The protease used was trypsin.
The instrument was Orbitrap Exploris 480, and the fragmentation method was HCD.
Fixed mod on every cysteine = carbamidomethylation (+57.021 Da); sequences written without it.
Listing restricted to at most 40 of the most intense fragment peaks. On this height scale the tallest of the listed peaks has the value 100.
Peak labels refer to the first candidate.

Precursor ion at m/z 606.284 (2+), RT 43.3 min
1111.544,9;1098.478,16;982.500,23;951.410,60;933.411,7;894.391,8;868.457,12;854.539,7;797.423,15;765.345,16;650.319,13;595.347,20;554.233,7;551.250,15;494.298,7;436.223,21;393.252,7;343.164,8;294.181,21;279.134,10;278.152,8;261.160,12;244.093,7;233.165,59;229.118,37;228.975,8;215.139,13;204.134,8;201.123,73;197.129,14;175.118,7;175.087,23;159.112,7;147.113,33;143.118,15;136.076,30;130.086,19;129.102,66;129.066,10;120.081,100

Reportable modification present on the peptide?
Yes, it bears deamidation on Q4.

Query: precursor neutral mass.
In daltons, 1210.553, from (m/z − 1.00728) × 2.

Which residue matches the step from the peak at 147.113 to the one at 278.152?
A gap of 131.039 fits methionine (M), residue mass 131.040.

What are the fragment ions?
147.113	y1 +K
278.152	y2 +M
436.223	y4 +GT
551.250	y5 +D
650.319	y6 +V
765.345	y7 +D
894.391	y8 +Q(+0.98)
951.410	y9 +G
1098.478	y10 +F
261.160	b2 +LF
129.102	y1-H2O
130.086	y1-NH3
233.165	a2
120.081	immonium F

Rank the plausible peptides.
LFGQ(+0.98)DVDGTMK, strong

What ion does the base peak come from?
The annotation at m/z 120.081 is immonium F, which stands for the immonium ion of phenylalanine.

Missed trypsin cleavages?
Missed cleavages: none.

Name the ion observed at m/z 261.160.
The ion at m/z 261.160 is b2, corresponding to the first 2 residues (LF), charge 1+.